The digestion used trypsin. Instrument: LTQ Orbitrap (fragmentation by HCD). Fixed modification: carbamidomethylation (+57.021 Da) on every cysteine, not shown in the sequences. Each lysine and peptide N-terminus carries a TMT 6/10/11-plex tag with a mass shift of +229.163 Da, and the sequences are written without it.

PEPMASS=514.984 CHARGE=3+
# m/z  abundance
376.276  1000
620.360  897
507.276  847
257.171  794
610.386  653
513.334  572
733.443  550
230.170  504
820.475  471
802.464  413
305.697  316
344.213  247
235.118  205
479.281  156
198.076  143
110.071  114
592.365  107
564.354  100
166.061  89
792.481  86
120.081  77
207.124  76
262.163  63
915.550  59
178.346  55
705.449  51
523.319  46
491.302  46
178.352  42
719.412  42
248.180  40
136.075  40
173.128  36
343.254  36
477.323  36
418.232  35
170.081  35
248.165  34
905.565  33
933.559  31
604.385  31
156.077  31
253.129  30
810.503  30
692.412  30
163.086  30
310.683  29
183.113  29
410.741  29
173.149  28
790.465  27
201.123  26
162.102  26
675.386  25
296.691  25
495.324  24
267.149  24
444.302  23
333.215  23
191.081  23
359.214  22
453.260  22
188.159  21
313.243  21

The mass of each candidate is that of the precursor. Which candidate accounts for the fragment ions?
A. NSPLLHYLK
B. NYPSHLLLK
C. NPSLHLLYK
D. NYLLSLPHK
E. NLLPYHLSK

D
The b and y ion matches total 2 for A, 3 for B, 2 for C, 12 for D and 2 for E.

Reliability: 0.99
Explained peaks: y1 at 376.28 | y2 at 513.33 | y2++ at 257.17 | y3 at 610.39 | y3++ at 305.70 | y5 at 810.50 | b1 at 344.21 | b2 at 507.28 | b3 at 620.36 | b4 at 733.44 | b5 at 820.48 | b6 at 933.56 | y2-H2O at 495.32 | b5-H2O at 802.46 | b6-H2O at 915.55 | a2 at 479.28 | a3 at 592.37 | a4 at 705.45 | a5 at 792.48 | a6 at 905.57 | int. LS-CO at 173.13 | int. LS-H2O at 183.11 | int. LS at 201.12 | int. PH-CO at 207.12 | int. PH at 235.12 | Imm-H at 110.07 | Imm-Y at 136.08 | intact tag at 230.17